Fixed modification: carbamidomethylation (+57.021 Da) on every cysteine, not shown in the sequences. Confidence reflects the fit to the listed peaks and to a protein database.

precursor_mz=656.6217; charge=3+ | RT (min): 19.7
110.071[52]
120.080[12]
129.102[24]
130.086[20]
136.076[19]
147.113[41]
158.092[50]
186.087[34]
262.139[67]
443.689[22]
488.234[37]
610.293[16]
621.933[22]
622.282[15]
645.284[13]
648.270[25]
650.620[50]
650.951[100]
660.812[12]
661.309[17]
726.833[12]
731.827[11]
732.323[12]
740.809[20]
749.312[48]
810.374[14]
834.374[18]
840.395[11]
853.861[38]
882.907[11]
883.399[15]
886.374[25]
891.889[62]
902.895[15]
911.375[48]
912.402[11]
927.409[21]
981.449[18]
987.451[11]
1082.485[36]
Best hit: NAYAREEFTHTCPEDK [secure]
Elemental formula: C83H122N24O30S; Protein's organism: Homo sapiens; Observed mass: 1966.843 Da; Stretches of unproven order: Y3-E7, P13-E14
Ions assigned: 110.071: H immonium, 120.080: F immonium, 129.102: y1-H2O, 130.086: y1-NH3, 136.076: Y immonium, 147.113: y1, 158.092: a2, 186.087: b2, 262.139: y2, 443.689: y7²⁺, 488.234: y4, 648.270: y5, 650.620: precursor-H2O³⁺, 650.951: precursor-NH3³⁺, 740.809: b12²⁺, 749.312: y6, 834.374: b7, 853.861: b14²⁺, 886.374: y7, 891.889: y14²⁺, 911.375: b15²⁺, 927.409: y15²⁺, 981.449: b8, 1082.485: b9

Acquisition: This sample is of Homo sapiens origin. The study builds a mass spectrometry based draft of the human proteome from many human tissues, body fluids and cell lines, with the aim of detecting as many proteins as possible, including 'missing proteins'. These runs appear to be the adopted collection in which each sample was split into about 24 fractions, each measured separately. Fragmentation was done with HCD.